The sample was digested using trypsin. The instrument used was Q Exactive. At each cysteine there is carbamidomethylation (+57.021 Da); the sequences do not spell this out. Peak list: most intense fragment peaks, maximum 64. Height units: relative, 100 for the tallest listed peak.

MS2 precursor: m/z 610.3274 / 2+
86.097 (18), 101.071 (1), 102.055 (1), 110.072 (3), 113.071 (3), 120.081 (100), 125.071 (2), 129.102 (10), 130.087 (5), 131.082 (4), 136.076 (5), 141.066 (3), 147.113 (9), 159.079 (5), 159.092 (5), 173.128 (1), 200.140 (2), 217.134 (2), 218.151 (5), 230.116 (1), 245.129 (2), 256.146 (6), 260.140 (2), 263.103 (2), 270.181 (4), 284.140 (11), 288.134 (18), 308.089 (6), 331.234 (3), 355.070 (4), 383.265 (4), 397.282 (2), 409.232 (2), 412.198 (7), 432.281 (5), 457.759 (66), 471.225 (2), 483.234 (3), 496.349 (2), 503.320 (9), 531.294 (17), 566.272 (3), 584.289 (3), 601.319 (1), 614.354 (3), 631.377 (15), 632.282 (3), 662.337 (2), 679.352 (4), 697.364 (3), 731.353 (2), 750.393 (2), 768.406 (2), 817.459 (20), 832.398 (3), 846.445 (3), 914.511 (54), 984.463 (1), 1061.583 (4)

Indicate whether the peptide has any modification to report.
No modification to report.

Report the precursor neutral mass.
It is 1218.640 Da, since (m/z − 1.00728) × 2 gives that value.

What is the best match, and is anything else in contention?
GTFPWQATLAK (99%)

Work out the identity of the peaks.
120.081 is imm. F, 457.759 is y8++, 914.511 is y8, 817.459 is y7, 288.134 is b3-H2O, 86.097 is imm. L/I, 531.294 is y9++, 631.377 is y6, 284.140 is internal PW, 129.102 is y1-H2O, 503.320 is y5, 147.113 is y1, 412.198 is internal PWQ, 256.146 is internal PW-CO, 218.151 is y2, 159.079 is b2, 159.092 is imm. W, 130.087 is y1-NH3, 432.281 is y4, 131.082 is a2, 1061.583 is y9, 483.234 is internal PWQA, 141.066 is b2-H2O, 614.354 is y6-NH3, 697.364 is internal PWQATL, 331.234 is y3, 245.129 is internal FP, 217.134 is internal FP-CO, 409.232 is y7++, 200.140 is y2-H2O, 101.071 is imm. Q, 601.319 is prec-H2O++

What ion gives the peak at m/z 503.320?
The m/z 503.320 peak is y5, meaning the last 5 residues (ATLAK), charge 1+.

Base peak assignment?
Peak at m/z 120.081, assigned imm. F: the immonium ion of phenylalanine.

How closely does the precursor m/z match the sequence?
Calc. m/z 610.3271, error +0.4 ppm.